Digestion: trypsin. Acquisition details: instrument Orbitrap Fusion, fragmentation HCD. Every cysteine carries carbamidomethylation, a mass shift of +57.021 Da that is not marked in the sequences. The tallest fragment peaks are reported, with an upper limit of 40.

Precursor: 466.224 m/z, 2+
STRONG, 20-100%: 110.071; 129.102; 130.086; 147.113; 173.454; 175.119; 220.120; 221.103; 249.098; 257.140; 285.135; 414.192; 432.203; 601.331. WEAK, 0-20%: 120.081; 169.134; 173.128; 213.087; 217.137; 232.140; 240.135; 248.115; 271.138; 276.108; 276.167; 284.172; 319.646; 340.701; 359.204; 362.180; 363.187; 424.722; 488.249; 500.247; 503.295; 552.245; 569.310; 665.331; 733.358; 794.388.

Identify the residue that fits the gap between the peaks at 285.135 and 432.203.
Between the peaks lies a gap of 147.068, matching phenylalanine (F), for which the residue mass is 147.068.

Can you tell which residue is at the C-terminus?
The residue is lysine (K).

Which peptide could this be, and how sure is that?
HFFHSEK
Confidence: 99%

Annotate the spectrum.
mz,ion
110.071,immonium H
129.102,y1-H2O+
285.135,b2+
147.113,y1+
130.086,y1-NH3+
257.140,a2+
414.192,b3-H2O+
432.203,b3+
319.646,b5-H2O++
120.081,immonium F
363.187,y3+
500.247,y4+
794.388,y6+

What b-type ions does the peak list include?
b2 and b3.

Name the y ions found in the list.
y1, y3, y4 and y6.